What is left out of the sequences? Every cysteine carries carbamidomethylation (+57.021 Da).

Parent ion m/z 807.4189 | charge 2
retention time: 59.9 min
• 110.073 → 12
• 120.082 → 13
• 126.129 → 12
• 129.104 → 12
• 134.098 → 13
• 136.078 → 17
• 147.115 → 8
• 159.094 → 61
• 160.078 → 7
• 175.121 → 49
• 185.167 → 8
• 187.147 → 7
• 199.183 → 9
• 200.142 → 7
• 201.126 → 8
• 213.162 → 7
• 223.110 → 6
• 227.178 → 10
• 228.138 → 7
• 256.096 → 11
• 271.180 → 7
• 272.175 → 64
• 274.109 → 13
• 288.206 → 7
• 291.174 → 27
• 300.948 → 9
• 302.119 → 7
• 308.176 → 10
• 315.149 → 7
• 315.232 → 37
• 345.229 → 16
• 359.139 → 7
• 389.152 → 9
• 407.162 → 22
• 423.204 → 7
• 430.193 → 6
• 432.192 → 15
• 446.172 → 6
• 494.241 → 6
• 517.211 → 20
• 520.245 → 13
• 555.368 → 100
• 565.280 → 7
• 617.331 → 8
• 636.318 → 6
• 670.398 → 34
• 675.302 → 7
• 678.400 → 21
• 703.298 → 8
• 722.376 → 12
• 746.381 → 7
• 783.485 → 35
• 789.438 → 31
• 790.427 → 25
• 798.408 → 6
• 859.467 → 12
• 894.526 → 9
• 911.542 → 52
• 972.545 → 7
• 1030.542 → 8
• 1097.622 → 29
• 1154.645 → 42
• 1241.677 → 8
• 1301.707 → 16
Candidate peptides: {"ASDWGWQIDPIGLR": "confident"}
Mods: none
Formula: C74H108N20O21
Share of listed intensity explained: 49%
Backbone bonds with an ion: 10 of 13
Taxon: Carnobacterium maltaromaticum
Observed mass: 1612.823 Da
Peak identities: 159.094 (W immonium), 175.121 (y1), 256.096 (b3-H2O), 271.180 (y2-NH3), 274.109 (b3), 288.206 (y2), 302.119 (int(DW)), 315.149 (int(WQ)), 345.229 (y3), 359.139 (int(DWG)), 389.152 (int(SDW)), 430.193 (int(WGW)), 446.172 (int(SDWG)), 517.211 (b5), 555.368 (y5), 670.398 (y6), 703.298 (b6), 783.485 (y7), 798.408 (precursor-H2O(2+)), 911.542 (y8), 1097.622 (y9), 1154.645 (y10)

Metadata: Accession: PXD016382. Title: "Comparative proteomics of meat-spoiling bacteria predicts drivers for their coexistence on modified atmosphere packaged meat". Sample conditions: material: bacterial cells; medium: meat simulation medium; time: exponential growth phase. Proteins were proteolysed with trypsin. Precursors were fragmented using HCD; instrument: Q Exactive HF-X.